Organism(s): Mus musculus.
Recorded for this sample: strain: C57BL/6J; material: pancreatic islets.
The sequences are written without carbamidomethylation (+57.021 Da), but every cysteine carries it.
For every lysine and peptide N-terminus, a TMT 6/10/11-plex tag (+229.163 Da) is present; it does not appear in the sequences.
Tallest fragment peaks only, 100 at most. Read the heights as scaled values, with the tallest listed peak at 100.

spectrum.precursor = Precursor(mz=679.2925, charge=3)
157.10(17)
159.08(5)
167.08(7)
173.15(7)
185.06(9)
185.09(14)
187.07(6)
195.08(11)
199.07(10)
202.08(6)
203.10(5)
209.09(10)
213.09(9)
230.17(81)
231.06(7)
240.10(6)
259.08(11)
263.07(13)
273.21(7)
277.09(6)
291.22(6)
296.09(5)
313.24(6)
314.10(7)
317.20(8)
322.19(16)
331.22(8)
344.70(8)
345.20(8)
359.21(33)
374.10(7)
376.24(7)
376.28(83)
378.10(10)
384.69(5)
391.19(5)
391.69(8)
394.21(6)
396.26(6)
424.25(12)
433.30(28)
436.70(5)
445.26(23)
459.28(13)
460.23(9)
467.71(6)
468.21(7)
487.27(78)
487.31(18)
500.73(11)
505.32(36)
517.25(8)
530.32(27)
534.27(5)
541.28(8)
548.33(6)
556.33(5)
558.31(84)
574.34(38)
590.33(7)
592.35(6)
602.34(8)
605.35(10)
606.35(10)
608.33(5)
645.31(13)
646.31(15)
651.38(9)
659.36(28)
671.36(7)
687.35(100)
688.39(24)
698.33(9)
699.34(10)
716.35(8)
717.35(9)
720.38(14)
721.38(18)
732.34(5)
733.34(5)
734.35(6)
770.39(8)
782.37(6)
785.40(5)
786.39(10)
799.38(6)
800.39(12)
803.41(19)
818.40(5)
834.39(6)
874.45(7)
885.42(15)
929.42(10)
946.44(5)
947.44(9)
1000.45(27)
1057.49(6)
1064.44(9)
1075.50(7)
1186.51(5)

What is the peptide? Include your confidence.
EQAEM[Oxidation]DDADNS[Phospho]EK
Confidence in the match: near certain, 99%

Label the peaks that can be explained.
y1 = 376.28 | y2 = 505.32 | b1 = 359.21 | b2 = 487.27 | b3 = 558.31 | b4 = 687.35 | b5 = 834.39 | b7 = 1064.44 | y2-H2O = 487.31 | y3-H3PO4 = 574.34 | y4-H3PO4 = 688.39 | y4-H3PO4^2+ = 344.70 | y5-H3PO4 = 803.41 | y6-H3PO4 = 874.45 | b3-NH3 = 541.28 | b5-CH4SO = 770.39 | b6-CH4SO = 885.42 | b7-CH4SO = 1000.45 | b9-CH4SO = 1186.51 | a1 = 331.22 | a2 = 459.28 | a3 = 530.32 | a4 = 659.36 | int(DA-CO) = 159.08 | int(DA) = 187.07 | int(DD) = 231.06 | int(EM[Oxidation]-H2O) = 259.08 | int(M[Oxidation]D) = 263.07 | int(EM[Oxidation]) = 277.09 | int(M[Oxidation]DD) = 378.10 | intact tag = 230.17